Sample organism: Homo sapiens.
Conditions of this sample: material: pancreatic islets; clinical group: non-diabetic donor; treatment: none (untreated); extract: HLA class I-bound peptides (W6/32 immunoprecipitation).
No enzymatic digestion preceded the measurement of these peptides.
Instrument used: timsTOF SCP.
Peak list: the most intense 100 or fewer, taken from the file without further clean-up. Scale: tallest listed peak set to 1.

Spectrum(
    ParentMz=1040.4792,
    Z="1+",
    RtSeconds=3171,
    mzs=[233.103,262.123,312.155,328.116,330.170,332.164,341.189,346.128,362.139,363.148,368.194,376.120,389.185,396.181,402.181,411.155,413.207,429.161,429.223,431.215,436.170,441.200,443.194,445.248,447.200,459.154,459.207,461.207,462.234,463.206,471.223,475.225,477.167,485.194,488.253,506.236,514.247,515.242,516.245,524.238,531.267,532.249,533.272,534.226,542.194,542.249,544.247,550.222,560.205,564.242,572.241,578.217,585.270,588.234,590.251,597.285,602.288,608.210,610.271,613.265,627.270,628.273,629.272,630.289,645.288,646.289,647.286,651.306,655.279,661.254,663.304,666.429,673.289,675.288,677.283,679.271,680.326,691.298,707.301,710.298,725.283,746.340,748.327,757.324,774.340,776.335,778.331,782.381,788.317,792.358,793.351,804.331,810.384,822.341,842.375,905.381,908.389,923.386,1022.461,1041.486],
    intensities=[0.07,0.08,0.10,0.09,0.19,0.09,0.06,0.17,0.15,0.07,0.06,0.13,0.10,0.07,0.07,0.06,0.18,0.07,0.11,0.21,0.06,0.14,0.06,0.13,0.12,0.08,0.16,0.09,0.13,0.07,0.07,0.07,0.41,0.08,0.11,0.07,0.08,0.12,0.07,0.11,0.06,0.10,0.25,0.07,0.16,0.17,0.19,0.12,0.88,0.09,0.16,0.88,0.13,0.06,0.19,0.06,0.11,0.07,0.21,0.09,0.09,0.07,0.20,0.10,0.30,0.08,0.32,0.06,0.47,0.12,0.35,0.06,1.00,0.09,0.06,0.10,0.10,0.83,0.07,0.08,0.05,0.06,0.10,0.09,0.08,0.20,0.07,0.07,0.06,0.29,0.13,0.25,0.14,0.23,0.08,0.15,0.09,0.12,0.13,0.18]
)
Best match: TMEDTLMTV 0.99
Matched intensity: 44%
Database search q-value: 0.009
Stretches of unproven order: T1-E3
What each peak is: 362.139 (b3), 477.167 (b4), 578.217 (b5), 691.298 (b6), 822.341 (b7), 923.386 (b8), 332.164 (y3-H2O), 445.248 (y4-H2O), 459.154 (b4-H2O), 560.205 (b5-H2O), 673.289 (b6-H2O), 804.331 (b7-H2O), 905.381 (b8-H2O), 550.222 (a5), 663.304 (a6), 1022.461 (prec-H2O), 312.155 (int DTL-H2O), 328.116 (int EDT-H2O), 330.170 (int DTL), 346.128 (int EDT), 376.120 (int MED), 459.207 (int EDTL), 461.207 (int DTLM), 363.148 (b3 isotope)